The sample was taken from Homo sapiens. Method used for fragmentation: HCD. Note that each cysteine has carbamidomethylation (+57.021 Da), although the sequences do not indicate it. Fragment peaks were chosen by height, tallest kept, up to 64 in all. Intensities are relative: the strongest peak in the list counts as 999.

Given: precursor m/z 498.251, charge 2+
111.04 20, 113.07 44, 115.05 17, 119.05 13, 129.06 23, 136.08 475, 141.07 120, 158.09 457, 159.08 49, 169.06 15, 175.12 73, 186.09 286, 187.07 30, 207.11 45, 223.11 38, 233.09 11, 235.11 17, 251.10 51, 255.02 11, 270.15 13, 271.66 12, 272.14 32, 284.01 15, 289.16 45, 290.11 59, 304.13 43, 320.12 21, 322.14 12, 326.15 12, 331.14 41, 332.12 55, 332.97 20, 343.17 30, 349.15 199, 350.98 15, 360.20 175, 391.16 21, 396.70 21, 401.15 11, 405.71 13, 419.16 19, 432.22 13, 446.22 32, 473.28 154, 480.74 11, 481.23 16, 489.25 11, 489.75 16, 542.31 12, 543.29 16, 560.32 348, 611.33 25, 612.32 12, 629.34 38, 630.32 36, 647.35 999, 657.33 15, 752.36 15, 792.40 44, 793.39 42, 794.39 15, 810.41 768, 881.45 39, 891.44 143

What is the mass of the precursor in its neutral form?
994.487 Da; that is (m/z − 1.00728) times 2.

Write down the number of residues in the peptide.
Residues: 9.

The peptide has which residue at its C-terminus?
Arginine [R].

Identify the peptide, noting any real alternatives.
NAYSSLANR (confidence 99%)

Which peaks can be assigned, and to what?
175.12 -> y1; 289.16 -> y2; 360.20 -> y3; 473.28 -> y4; 560.32 -> y5; 647.35 -> y6; 810.41 -> y7; 405.71 -> y7++; 881.45 -> y8; 186.09 -> b2; 349.15 -> b3; 272.14 -> y2-NH3; 343.17 -> y3-NH3; 542.31 -> y5-H2O; 543.29 -> y5-NH3; 271.66 -> y5-H2O++; 629.34 -> y6-H2O; 630.32 -> y6-NH3; 792.40 -> y7-H2O; 793.39 -> y7-NH3; 396.70 -> y7-H2O++; 432.22 -> y8-H2O++; 169.06 -> b2-NH3; 331.14 -> b3-H2O; 332.12 -> b3-NH3; 419.16 -> b4-NH3; 158.09 -> a2; 489.25 -> precursor-H2O++; 207.11 -> internal AY-CO; 223.11 -> internal YS-CO; 233.09 -> internal YS-H2O; 235.11 -> internal AY; 251.10 -> internal YS; 304.13 -> internal AYS-H2O; 322.14 -> internal AYS; 136.08 -> imm(Y)